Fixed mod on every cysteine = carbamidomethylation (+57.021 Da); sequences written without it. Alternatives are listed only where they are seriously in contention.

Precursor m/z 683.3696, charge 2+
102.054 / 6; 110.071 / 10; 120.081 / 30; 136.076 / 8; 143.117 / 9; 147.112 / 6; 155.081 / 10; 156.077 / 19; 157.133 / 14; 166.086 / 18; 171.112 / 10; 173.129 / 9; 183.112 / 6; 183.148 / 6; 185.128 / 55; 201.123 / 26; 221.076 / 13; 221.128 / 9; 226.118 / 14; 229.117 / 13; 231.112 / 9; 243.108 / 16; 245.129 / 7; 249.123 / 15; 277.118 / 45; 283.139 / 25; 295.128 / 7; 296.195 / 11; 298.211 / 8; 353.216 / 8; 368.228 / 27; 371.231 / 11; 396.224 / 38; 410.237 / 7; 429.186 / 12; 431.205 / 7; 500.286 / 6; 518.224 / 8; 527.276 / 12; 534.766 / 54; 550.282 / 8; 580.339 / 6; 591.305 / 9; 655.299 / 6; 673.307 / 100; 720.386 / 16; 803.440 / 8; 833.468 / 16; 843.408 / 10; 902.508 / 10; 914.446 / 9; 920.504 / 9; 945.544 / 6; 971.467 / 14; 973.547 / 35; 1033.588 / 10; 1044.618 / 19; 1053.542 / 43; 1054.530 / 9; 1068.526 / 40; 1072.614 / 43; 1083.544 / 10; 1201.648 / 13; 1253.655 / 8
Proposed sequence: LALPGAGIPFWSH
Conf.: confident
Close rivals: none close
Precursor mass error: +0.4 ppm
Bond coverage: 10 of 12
Termini: one end was not made by the enzyme
What each peak is: 110.071 (immonium H); 120.081 (immonium F); 156.077 (y1); 157.133 (a2); 185.128 (b2); 226.118 (internal-PGA); 243.108 (y2); 283.139 (internal-PGAG); 298.211 (b3); 396.224 (internal-PGAGI); 429.186 (y3); 431.205 (internal-PFW); 534.766 (y10++); 580.339 (b7); 591.305 (y11++); 655.299 (y5-H2O); 673.307 (y5); 843.408 (y7); 914.446 (y8); 971.467 (y9); 1068.526 (y10)

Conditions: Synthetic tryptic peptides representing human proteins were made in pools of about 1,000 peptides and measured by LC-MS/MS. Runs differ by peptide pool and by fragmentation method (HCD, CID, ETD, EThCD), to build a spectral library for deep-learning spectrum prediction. Experimental condition: run type: standard; material: synthetic tryptic peptide pool. Fragmentation was carried out by HCD, with Orbitrap Fusion ETD as the instrument. The sample consists of synthetic peptides.